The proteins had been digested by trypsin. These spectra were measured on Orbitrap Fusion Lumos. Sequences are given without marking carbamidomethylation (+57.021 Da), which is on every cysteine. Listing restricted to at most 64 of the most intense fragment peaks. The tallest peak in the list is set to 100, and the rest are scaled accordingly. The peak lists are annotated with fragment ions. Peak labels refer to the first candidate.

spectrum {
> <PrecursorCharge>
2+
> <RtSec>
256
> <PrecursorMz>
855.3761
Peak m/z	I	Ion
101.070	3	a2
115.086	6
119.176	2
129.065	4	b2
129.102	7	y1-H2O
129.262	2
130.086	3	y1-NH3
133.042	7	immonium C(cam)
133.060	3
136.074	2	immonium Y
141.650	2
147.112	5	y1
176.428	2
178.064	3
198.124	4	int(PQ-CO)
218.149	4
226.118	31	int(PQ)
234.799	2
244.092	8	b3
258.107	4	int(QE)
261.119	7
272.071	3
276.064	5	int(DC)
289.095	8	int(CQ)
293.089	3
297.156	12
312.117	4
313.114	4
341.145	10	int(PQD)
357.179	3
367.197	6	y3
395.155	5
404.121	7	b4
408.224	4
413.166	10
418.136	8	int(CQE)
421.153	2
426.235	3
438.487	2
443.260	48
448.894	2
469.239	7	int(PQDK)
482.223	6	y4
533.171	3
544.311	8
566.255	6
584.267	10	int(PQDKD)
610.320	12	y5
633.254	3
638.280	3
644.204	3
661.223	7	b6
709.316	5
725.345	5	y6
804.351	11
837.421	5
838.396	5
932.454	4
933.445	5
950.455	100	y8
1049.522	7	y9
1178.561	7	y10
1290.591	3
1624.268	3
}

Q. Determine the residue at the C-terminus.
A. Lysine, symbol K.

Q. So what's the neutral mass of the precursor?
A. 1708.738 Da, i.e. (m/z − 1.00728) × 2.

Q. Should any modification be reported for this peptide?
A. No.

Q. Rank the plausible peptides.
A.
1. GADCQEVPQDKDGYK [99%]

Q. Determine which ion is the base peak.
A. For m/z 950.455, the assignment is y8: the last 8 residues (PQDKDGYK), charge 1+.